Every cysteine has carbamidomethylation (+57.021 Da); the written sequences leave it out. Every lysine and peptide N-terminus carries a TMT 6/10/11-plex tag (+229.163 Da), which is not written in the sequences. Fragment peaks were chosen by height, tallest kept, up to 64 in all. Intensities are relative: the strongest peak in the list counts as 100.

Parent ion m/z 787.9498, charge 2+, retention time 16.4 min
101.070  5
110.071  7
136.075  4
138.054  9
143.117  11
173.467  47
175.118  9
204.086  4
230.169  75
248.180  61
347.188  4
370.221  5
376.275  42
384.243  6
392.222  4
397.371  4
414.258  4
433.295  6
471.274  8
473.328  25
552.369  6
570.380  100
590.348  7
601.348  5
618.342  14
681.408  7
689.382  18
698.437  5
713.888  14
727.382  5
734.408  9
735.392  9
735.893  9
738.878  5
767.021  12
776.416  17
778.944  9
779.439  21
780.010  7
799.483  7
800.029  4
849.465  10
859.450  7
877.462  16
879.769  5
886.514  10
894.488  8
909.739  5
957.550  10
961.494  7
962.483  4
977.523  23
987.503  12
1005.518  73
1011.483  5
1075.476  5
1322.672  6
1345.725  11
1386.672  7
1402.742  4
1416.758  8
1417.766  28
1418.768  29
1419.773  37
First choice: PGSFASTQPPK
Posterior probability: 0.99
Mods: only the fixed ones | Chemical formula: C66[13C]8H117N15[15N]2O20 | Theoretical neutral mass: 1573.8870 Da | Protein match: Aminopeptidase-like protein (CTHT_0065300, G0SG74) | Protein's organism: Chaetomium thermophilum
Interpreted peaks:
570.380 → y3
230.169 → intact tag
1005.518 → b8
376.275 → y1
473.328 → y2
977.523 → a8
779.439 → precursor-17^2
689.382 → b5
776.416 → b6
877.462 → b7
618.342 → b4
987.503 → b8-18
886.514 → y6
957.550 → y7
849.465 → a7
778.944 → precursor-18^2
471.274 → b3
681.408 → y4-17
799.483 → y5
859.450 → b7-18
590.348 → a4
384.243 → b2
552.369 → y3-18
698.437 → y4
101.070 → Q immonium

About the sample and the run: The biological source of the sample is Thermochaetoides thermophila. The sample: strain: CGMCC 3.17990; material: mycelium; medium: CCM medium; time: 3 days growth; temperature: 30, 50 and 55 °C mixed in one TMT set; fraction: 18. Peptides were produced with trypsin as the protease. MS instrument: Q Exactive Plus | fragmentation: HCD.